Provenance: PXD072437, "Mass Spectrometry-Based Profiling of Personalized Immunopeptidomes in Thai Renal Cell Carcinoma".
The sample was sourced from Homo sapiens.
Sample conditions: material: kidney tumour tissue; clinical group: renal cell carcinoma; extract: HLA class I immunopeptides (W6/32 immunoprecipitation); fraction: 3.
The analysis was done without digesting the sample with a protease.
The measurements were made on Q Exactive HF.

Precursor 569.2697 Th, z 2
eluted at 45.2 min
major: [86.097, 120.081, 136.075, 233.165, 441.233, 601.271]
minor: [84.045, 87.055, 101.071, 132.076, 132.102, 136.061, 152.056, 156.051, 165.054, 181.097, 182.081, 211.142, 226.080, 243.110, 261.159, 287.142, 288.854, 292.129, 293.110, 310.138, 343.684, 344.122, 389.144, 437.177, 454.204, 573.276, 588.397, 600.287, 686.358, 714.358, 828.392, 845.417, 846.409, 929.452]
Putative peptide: (pyro)-QARDFINQY
Est. probability: 99%
Runners-up: none in contention
PTMs: cyclisation to pyroglutamate on the N-terminus; Elemental formula: C51H72N14O16; Error: -0.2 ppm; Share of listed intensity explained: 76%; Bond coverage: 5 of 8; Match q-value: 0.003; Order taken from the database: Q1-D4
Assignments: a1 at 84.045, imm. L/I at 86.097, imm. N at 87.055, imm. Q at 101.071, imm. F at 120.081, imm. Y at 136.075, y1 at 182.081, int. FI-CO at 233.165, int. NQ at 243.110, int. FI at 261.159, y2-H2O at 292.129, y2-NH3 at 293.110, y2 at 310.138, b4-NH3 at 437.177, b4 at 454.204, a5 at 573.276, b5 at 601.271, a6 at 686.358, b6 at 714.358, b7 at 828.392